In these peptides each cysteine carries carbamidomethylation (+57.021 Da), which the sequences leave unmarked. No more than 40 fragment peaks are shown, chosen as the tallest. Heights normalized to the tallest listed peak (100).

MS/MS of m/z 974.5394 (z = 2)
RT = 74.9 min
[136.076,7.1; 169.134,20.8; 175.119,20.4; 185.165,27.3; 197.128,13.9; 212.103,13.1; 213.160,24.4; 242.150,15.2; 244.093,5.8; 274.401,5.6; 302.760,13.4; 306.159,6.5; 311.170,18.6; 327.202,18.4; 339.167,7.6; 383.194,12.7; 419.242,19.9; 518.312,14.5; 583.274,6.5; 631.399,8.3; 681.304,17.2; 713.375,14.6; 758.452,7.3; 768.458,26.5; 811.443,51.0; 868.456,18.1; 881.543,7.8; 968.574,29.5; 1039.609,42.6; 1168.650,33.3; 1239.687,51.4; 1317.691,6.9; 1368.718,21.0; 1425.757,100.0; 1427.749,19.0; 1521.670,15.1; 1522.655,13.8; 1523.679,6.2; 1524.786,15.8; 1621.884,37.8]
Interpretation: LVNPVGEAEASLHLVIMR (0.99)
PTMs: none
Elemental formula: C86H146N24O25S
Calculated mass: 1947.0612 Da
Precursor mass error: +1.6 ppm
Matched intensity: 82%
Cleavages seen: 15 of 17
From protein: Titin (sls, Q9I7U4)
Position in protein: 17353-17370
Residues whose order the peaks leave open: L1-V2, P4-V5
Matched peaks: 169.134 [PV-CO internal] | 175.119 [y(1)] | 185.165 [a(2)] | 197.128 [PV internal] | 212.103 [NP internal] | 213.160 [b(2)] | 306.159 [y(2)] | 311.170 [VNP internal] | 327.202 [b(3)] | 383.194 [PVGE internal] | 419.242 [y(3)] | 518.312 [y(4)] | 583.274 [PVGEAE internal] | 631.399 [y(5)] | 713.375 [y(13)++] | 768.458 [y(6)] | 811.443 [y(15)++] | 868.456 [y(16)++] | 881.543 [y(7)] | 968.574 [y(8)] | 1039.609 [y(9)] | 1168.650 [y(10)] | 1239.687 [y(11)] | 1317.691 [b(13)] | 1368.718 [y(12)] | 1425.757 [y(13)] | 1621.884 [y(15)]

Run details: Sample from Drosophila melanogaster. Experimental condition: material: flight muscle. Peptides were produced with trypsin as the protease. Instrument = Q Exactive HF; fragmentation = HCD.